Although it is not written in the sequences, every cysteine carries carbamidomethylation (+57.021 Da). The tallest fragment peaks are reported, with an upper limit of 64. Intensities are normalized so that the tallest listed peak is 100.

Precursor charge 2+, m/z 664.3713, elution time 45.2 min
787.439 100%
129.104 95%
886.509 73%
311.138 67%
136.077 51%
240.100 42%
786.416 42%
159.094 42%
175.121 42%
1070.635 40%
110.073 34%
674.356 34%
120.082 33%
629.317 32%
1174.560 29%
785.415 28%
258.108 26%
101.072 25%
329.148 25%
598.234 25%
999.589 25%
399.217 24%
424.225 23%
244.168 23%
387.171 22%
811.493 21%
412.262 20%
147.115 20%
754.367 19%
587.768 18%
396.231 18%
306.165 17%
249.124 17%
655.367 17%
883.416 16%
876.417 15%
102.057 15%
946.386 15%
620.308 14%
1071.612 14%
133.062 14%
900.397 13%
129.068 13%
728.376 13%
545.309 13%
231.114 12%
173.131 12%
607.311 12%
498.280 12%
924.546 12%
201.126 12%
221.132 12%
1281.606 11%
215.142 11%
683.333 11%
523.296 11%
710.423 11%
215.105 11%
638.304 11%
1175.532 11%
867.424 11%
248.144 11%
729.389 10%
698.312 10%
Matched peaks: 101.072: imm(Q), 102.057: a1, 175.121: y1, 240.100: b2-H2O, 258.108: b2, 311.138: b3-H2O, 329.148: b3, 412.262: int QALV, 424.225: b4-H2O, 523.296: b5-H2O, 545.309: y4, 655.367: precursor-H2O 2+, 674.356: y5, 787.439: y6, 886.509: y7, 999.589: y8, 1070.635: y9
Leading candidate: EQALVIEEQLR (confidence 99%)
Mods: none | Elemental formula: C57H98N16O20 | Error: +10.3 ppm | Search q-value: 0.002 | Neutral mass: 1326.728 Da | Order not shown by the fragments: E1-Q2, E8-L10

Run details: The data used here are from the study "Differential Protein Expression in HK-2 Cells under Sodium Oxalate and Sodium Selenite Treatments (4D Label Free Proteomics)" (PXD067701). Sample: Homo sapiens. Experimental condition: strain: HK-2; material: cells. Enzyme: trypsin. Instrument: Q Exactive (fragmentation by HCD).